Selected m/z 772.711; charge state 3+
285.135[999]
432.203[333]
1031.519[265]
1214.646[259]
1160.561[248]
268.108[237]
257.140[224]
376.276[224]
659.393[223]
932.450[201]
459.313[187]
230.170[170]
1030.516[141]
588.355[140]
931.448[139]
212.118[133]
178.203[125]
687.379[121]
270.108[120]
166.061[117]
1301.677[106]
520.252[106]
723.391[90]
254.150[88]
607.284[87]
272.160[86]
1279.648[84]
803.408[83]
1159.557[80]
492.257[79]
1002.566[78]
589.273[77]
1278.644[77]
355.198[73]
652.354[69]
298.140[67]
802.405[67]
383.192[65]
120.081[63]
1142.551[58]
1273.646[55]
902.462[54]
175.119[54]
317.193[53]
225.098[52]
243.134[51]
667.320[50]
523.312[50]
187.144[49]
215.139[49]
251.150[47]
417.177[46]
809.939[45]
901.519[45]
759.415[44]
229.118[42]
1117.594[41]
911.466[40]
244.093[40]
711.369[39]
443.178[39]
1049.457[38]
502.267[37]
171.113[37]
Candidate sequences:
  FHFPGDIHSPDTELAEM[+15.9949]K[+229.1629] (confidence 90%)
Mods: oxidation on M17 and a TMT 6/10/11-plex tag on K18
Chemical formula: C101[13C]4H155N24[15N]O32S
Explained intensity: 54%
Bonds covered: 7 of 17
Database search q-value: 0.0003
Source protein: Solute carrier organic anion transporter family member 1A1 (Slco1a1, Q9QXZ6)
Species: Mus musculus
Observed mass: 2315.111 Da
Peak identities: y1 at 376.276, y2 at 523.312, y3 at 652.354, y4 at 723.391, y9 at 1278.644, b2 at 285.135, b3 at 432.203, y2-CH4SO at 459.313, y3-CH4SO at 588.355, y4-CH4SO at 659.393, y6-CH4SO at 901.519, y7-CH4SO at 1002.566, y8-CH4SO at 1117.594, y9-CH4SO at 1214.646, y10-CH4SO at 1301.677, a2 at 257.140, int PGD at 270.108, int PGDI at 383.192, int FPGD at 417.177, int PDTE at 443.178, int PGDIH at 520.252, int PGDIHS at 607.284, Imm-F at 120.081, tag ion at 230.170, y9 isotope at 1279.648

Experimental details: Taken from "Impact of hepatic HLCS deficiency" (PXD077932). The sample comes from Mus musculus. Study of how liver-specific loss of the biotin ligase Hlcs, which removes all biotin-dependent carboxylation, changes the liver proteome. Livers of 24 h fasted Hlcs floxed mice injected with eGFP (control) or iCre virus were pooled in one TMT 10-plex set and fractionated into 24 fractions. Recorded for this sample: run type: fraction series; material: liver; genotype: Hlcs floxed; time: 24 h fasted; tmt mix: eGFP-injected control and iCre-injected Hlcs liver knockout; fraction: 19. Digestion was done with trypsin. The measurements used Orbitrap Fusion Lumos as the mass spectrometer and HCD for fragmentation.